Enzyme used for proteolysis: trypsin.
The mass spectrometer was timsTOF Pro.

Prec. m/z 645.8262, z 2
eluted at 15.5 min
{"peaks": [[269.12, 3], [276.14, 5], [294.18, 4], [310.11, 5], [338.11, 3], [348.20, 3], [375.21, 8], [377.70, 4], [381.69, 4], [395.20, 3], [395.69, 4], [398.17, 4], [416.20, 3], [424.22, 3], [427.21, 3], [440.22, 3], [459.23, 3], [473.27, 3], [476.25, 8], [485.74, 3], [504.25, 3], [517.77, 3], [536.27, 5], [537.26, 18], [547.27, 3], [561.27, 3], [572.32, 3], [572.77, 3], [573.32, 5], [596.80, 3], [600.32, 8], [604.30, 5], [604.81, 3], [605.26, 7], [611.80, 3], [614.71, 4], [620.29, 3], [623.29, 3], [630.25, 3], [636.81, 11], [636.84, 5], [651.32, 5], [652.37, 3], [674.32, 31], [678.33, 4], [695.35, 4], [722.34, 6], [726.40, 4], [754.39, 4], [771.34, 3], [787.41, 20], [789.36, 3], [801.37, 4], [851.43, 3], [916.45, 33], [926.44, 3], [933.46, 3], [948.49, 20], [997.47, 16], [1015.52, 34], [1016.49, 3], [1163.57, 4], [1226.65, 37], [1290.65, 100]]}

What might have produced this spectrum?
- M[Oxidation]KVELHGDAFK, 99%

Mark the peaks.
b2 = 276.14, y2 = 294.18, int(HGD) = 310.11, b3 = 375.21, b6²⁺ = 377.70, b4 = 504.25, y5 = 537.26, y10²⁺ = 572.32, b10²⁺ = 572.77, precursor-H2O²⁺ = 636.81, y6 = 674.32, a6 = 726.40, b6 = 754.39, y7 = 787.41, y8 = 916.45, b8 = 926.44, b9 = 997.47, y9 = 1015.52, precursor = 1290.65

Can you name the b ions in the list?
b2, b3, b4, b6, b8, b9 and b10.

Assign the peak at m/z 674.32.
The peak at m/z 674.32 is the ion y6, which here means the last 6 residues (HGDAFK), charge 1+.